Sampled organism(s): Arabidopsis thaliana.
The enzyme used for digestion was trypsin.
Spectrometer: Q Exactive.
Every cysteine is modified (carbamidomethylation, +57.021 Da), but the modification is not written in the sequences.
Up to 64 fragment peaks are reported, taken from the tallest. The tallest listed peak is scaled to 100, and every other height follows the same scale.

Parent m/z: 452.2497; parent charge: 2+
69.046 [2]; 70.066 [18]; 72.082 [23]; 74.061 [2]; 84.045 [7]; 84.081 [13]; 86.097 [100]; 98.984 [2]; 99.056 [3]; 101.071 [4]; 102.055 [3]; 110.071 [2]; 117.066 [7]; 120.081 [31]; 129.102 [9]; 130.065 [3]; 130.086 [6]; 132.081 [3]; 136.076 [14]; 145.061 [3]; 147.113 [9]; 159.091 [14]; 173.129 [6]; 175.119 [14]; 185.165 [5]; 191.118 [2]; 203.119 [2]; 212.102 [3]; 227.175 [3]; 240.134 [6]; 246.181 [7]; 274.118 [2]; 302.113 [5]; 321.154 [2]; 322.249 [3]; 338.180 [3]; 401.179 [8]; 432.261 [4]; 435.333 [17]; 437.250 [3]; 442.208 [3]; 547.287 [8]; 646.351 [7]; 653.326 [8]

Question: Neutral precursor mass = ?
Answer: It is 902.485 Da, since (m/z − 1.00728) × 2 gives that value.

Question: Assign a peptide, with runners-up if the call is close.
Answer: GSLVDWVK - 99%

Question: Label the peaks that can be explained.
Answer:
- imm(L/I), 86.097
- imm(V), 72.082
- imm(W), 159.091
- imm(K-NH3), 84.081
- y1, 147.113
- y1-H2O, 129.102
- y4, 547.287
- int. VDW, 401.179
- y5, 646.351
- y2, 246.181
- a2, 117.066
- b3-H2O, 240.134
- y1-NH3, 130.086
- int. DW, 302.113
- y3, 432.261
- b2, 145.061
- int. DW-CO, 274.118